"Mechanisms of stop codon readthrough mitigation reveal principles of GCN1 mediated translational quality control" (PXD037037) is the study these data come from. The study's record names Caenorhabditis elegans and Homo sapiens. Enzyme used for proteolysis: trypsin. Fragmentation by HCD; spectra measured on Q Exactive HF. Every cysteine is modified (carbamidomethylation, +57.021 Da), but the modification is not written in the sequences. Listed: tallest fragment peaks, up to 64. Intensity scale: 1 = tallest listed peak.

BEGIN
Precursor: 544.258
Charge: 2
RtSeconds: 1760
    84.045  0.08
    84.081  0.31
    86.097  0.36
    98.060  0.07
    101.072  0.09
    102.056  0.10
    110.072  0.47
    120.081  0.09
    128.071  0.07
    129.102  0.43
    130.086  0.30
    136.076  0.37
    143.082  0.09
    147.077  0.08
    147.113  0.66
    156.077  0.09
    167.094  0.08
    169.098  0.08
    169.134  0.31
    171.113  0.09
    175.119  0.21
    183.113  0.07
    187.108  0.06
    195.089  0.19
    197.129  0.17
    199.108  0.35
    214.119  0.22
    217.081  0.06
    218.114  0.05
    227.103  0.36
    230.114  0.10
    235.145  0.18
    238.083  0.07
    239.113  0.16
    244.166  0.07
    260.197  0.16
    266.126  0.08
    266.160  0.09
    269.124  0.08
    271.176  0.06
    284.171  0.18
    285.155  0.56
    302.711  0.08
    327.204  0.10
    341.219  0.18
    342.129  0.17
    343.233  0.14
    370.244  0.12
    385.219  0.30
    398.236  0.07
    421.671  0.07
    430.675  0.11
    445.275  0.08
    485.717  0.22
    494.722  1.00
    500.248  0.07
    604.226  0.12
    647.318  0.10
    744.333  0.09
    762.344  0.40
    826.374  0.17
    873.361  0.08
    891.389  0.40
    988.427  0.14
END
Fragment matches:
147.113 y1
284.171 y2
385.219 y3
500.248 y4
647.318 y5
762.344 y6
891.389 y7
988.427 y8
494.722 y8^2
197.129 b2
129.102 y1-18
130.086 y1-17
266.160 y2-18
744.333 y6-18
873.361 y7-18
485.717 y8-18^2
169.134 a2
199.108 PE-28 internal
217.081 DT internal
227.103 PE internal
239.113 TH internal
342.129 PED internal
604.226 PEDFD internal
84.045 imm(E-18)
84.081 imm(K-17)
102.056 imm(E)
110.072 imm(H)
120.081 imm(F)
Top hit: VPEDFDTHK (prob. 0.99)
Chemical formula: C48H70N12O17
Theoretical neutral mass: 1086.4982 Da
Intensity explained: 60%
Backbone bonds with an ion: 8 of 8
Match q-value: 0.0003
Protein match: Probable 2-oxoadipate dehydrogenase complex component E1 homolog (ogdh-2, Q23629)
Protein positions: 531-539
Protein's organism: Caenorhabditis elegans
Observed mass: 1086.501 Da
Residues whose order the peaks leave open: none